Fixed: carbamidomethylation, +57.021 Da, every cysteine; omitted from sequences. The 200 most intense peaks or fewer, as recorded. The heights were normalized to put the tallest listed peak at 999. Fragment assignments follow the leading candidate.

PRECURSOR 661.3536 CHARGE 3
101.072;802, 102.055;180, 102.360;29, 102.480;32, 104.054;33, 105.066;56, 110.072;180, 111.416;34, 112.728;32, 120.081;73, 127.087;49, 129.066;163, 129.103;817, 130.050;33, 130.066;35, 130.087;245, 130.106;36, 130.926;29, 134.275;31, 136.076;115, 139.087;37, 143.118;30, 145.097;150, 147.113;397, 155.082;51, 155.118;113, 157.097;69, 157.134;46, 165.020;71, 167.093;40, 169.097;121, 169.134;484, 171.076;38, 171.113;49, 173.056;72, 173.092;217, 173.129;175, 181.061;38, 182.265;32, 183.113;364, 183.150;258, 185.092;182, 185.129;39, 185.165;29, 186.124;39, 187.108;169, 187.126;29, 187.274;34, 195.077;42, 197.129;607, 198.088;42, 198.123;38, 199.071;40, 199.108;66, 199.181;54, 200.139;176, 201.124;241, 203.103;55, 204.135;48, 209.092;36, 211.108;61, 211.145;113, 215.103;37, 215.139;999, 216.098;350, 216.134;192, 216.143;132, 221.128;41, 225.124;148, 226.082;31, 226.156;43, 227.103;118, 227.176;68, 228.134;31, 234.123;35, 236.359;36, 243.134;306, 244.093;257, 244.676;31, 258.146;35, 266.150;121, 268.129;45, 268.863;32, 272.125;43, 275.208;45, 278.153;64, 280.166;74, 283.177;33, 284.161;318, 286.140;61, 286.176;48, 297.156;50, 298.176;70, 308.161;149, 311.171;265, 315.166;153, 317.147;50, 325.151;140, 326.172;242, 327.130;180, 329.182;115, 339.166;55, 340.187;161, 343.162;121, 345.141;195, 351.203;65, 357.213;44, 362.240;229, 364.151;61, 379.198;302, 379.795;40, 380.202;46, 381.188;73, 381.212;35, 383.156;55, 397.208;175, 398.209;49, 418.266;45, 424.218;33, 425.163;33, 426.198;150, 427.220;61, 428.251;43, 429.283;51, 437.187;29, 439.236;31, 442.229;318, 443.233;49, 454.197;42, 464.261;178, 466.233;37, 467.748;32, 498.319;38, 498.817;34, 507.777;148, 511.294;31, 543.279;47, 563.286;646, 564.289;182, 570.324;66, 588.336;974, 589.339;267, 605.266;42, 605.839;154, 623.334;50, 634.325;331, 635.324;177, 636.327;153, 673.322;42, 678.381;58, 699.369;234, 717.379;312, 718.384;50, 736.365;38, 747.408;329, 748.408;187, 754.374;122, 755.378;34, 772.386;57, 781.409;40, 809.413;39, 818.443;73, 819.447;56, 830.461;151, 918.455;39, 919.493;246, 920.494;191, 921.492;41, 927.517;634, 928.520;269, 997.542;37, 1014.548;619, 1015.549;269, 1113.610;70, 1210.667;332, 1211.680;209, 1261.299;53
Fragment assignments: 147.113 is y1 +K | 275.208 is y2 +K | 362.240 is y3 +S | 588.336 is y5 +PE | 717.379 is y6 +E | 830.461 is y7 +I | 927.517 is y8 +P | 464.261 is y8^2+ | 1014.548 is y9 +S | 507.777 is y9^2+ | 1113.610 is y10 +V | 1210.667 is y11 +P | 605.839 is y11^2+ | 201.124 is b2 +LS | 329.182 is b3 +Q | 428.251 is b4 +V | 543.279 is b5 +N[Deamidated] | 772.386 is b8 +GAT | 129.103 is y1-18 | 130.087 is y1-17 | 570.324 is y5-18 | 699.369 is y6-18 | 183.113 is b2-18 | 311.171 is b3-18 | 754.374 is b8-18 | 173.129 is a2 | 244.093 is N[Deamidated]GA internal | 266.150 is PVS-18 internal | 272.125 is VN[Deamidated]G internal | 280.166 is TPV-18 internal | 284.161 is PVS internal | 297.156 is SQV-18 internal | 298.176 is TPV internal | 315.166 is SQV internal | 340.187 is PIE internal | 343.162 is QVN[Deamidated] internal | 345.141 is N[Deamidated]GAT internal | 381.212 is PVSP internal | 427.220 is SPIE internal | 442.229 is PESK internal | 101.072 is Imm-Q | 102.055 is Imm-E | 443.233 is PESK internal M+1 | 589.339 is y5 M+1 | 718.384 is y6 M+1 | 755.378 is b8-18 M+1 | 928.520 is y8 M+1 | 1015.549 is y9 M+1 | 1211.680 is y11 M+1
Peptide matches:
#1 LSQVN[Deamidated]GATPVSPIEPESKK (confidence 0.95)
Theoretical neutral mass: 1981.0368 Da; Share of listed intensity explained: 46%; Source protein: Myb-binding protein 1A (Mybbp1a, Q7TPV4); Protein positions: 1270-1288; Protein's organism: Mus musculus; Neutral mass: 1981.039 Da; Stretches of unproven order: L1-S2, G6-T8, P15-E16

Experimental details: Sample from Mus musculus. Sample conditions: fraction: SAX fraction pH 11. The enzyme used for digestion was trypsin. Which fragmentation method? HCD.